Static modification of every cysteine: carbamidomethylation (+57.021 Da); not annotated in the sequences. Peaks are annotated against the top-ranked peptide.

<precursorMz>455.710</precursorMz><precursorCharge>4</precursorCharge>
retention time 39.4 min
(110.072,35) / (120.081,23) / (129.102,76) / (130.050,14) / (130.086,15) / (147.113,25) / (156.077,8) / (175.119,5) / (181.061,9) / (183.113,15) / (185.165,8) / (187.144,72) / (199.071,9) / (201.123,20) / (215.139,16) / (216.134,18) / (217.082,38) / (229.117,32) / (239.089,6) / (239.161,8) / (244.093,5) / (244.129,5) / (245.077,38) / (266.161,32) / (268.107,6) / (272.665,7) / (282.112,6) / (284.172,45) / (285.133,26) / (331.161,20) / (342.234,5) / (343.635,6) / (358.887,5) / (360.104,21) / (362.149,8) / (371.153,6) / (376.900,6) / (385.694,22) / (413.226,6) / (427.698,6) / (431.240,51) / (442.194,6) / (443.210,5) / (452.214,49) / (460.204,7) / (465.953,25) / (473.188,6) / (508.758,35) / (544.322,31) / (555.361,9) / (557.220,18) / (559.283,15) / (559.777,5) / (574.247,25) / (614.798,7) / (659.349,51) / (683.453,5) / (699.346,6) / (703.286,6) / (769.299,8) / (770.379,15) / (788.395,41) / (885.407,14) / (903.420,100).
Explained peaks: y1 +K at 147.113 | y2 +H at 284.172 | y3 +F at 431.240 | y4 +L at 544.322 | y4²⁺ at 272.665 | y5 +D at 659.349 | y6 +E at 788.395 | y7 +D at 903.420 | y7²⁺ at 452.214 | y8²⁺ +L at 508.758 | y9²⁺ +T at 559.283 | b2 +SK at 216.134 | b3 +D at 331.161 | b4 +Q(deam) at 460.204 | b5 +N at 574.247 | b6 +E at 703.286 | y1-H2O at 129.102 | y1-NH3 at 130.086 | y2-H2O at 266.161 | y6-H2O at 770.379 | y6-H2O²⁺ at 385.694 | y7-H2O at 885.407 | y7-H2O²⁺ at 443.210 | y10-H2O²⁺ at 614.798 | b4-H2O at 442.194 | b5-NH3 at 557.220 | b6-NH3²⁺ at 343.635 | int TL-CO at 187.144 | int LD-CO at 201.123 | int TL at 215.139 | int DQ(deam)-CO at 217.082 | int LD at 229.117 | int Q(deam)N at 244.093 | int KD at 244.129 | int DQ(deam) at 245.077 | int FH at 285.133 | int DED at 360.104 | int LDED at 473.188 | immonium H at 110.072 | immonium F at 120.081
Sequence: SKDQ(deam)NETLDEDLFHK, probability 80%; SKDQN(deam)ETLDEDLFHK, probability 10%
Protein's organism: Homo sapiens

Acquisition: The sample was sourced from Homo sapiens. Digestion of the proteins employed trypsin. MS/MS fragmentation: HCD.